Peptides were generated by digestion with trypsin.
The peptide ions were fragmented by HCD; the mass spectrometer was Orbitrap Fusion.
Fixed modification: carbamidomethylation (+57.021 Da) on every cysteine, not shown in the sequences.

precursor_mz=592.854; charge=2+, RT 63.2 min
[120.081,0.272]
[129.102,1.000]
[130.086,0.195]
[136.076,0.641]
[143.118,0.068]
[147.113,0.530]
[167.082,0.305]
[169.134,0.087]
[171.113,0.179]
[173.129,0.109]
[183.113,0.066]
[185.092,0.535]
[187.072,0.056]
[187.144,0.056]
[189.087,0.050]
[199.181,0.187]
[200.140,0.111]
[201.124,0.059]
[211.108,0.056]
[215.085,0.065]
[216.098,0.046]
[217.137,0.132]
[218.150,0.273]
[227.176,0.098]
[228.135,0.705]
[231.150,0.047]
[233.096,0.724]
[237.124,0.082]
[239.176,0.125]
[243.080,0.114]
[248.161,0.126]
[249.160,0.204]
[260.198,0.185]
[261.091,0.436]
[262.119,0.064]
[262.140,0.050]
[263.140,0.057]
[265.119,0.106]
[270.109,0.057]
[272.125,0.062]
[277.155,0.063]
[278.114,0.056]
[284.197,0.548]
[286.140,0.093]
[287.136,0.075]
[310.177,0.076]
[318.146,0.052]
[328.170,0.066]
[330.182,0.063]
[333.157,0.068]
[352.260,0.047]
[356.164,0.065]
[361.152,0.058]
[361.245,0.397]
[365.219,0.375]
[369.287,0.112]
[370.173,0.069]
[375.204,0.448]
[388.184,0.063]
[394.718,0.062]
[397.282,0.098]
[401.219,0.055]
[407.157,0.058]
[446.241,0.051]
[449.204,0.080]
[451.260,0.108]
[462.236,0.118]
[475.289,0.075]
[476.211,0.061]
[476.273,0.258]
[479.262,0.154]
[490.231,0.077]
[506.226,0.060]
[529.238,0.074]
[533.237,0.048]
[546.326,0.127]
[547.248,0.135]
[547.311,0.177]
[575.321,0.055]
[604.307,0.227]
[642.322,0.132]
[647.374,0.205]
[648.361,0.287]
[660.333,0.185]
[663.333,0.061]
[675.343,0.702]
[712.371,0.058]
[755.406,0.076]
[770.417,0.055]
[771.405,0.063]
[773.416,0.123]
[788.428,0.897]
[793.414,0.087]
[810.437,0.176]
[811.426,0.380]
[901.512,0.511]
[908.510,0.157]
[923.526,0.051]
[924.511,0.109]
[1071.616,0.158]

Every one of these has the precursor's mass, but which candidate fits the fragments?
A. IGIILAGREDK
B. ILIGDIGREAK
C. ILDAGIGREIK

A fits best.

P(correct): 99%
Ions assigned:
129.102  y1-H2O
130.086  y1-NH3
143.118  a2
147.113  y1
171.113  b2
262.140  y2
284.197  b3
369.287  a4
394.718  y7^2
397.282  b4
451.260  y8^2
604.307  y5
675.343  y6
770.417  y7-H2O
771.405  y7-NH3
788.428  y7
901.512  y8
1071.616  y10